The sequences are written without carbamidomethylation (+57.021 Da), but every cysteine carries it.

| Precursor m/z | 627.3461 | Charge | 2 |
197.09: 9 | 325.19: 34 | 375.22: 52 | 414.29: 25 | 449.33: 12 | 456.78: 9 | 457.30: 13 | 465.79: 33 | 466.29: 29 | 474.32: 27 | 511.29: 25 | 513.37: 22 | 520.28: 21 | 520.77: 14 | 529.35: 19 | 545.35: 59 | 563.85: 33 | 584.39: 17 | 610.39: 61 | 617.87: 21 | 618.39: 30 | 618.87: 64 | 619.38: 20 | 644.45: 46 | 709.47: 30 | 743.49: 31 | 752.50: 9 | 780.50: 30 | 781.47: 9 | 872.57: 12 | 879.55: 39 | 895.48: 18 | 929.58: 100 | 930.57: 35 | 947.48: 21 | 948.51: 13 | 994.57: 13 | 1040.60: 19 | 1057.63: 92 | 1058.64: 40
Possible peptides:
- PVQGEVVAVGNGK, 99%
Modified residues: none
Chemical formula: C54H92N16O18
Monoisotopic mass: 1252.6776 Da
Share of listed intensity explained: 68%
Cleavages seen: 8 of 12
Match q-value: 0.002
Source protein: Co-chaperonin GroES (groES, A0A1E7YR33)
Position in protein: 35-47
Protein's organism: Acidithiobacillus caldus
Precursor neutral mass: 1252.678 Da
Stretches of unproven order: P1-V2, G10-K13
Assigned peaks: {"b(2)+": 197.09, "b(3)+": 325.19, "y(4)+": 375.22, "y(5)-NH3+": 457.30, "y(5)+": 474.32, "b(5)+": 511.29, "y(11)++": 529.35, "y(6)+": 545.35, "b(6)+": 610.39, "prec-H2O++": 618.39, "y(7)+": 644.45, "b(7)+": 709.47, "y(8)+": 743.49, "a(8)+": 752.50, "b(8)+": 780.50, "b(8)+ 13C": 781.47, "y(9)+": 872.57, "b(9)+": 879.55, "y(10)+": 929.58, "y(10)+ 13C": 930.57, "y(11)-NH3+": 1040.60, "y(11)+": 1057.63, "y(11)+ 13C": 1058.64}

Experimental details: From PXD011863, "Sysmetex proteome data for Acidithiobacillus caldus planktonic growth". Sampled organism(s): Acidithiobacillus caldus. Part of a biomining project studying planktonic and mineral-attached (biofilm) cells of acidophilic bacteria during chalcopyrite bioleaching, alone or in combinations and inoculation orders. This dataset holds proteomes of planktonic Acidithiobacillus caldus cells. The sample: material: planktonic cells. Digestion protease: trypsin. Spectrometer: LTQ Orbitrap Elite. Fragments were measured at unit resolution, so match them within 0.5 m/z.